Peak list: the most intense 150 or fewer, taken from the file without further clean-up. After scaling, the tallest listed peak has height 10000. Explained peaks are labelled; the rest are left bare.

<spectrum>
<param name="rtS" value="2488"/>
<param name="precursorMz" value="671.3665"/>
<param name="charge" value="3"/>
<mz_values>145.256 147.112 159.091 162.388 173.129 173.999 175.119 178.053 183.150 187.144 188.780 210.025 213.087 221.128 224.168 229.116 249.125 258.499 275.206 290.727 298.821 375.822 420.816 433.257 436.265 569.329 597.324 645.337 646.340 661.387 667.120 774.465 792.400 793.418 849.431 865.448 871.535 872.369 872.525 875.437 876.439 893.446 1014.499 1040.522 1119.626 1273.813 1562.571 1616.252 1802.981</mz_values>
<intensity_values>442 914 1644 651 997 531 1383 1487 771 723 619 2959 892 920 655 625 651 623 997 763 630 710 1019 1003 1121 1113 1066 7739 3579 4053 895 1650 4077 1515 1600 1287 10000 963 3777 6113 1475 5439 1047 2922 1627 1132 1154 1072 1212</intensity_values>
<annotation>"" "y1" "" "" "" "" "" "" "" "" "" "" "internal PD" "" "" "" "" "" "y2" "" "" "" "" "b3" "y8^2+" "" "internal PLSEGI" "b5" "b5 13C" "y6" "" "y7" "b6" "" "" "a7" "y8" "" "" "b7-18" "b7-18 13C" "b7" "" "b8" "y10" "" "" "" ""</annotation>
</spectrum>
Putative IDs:
1) RYLPDFTFTPLSEGIKK 99%
Elemental formula: C95H146N22O26 | Theoretical neutral mass: 2011.0779 Da | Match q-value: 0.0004 | Order not shown by the fragments: R1-L3, P4-D5, S12-I15

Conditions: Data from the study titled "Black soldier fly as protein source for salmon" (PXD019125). The sample was sourced from Salmo salar. Experimental condition: material: skin mucus; time: 7 weeks of feeding. Proteins were digested with trypsin. Spectra were recorded on Q Exactive using HCD fragmentation.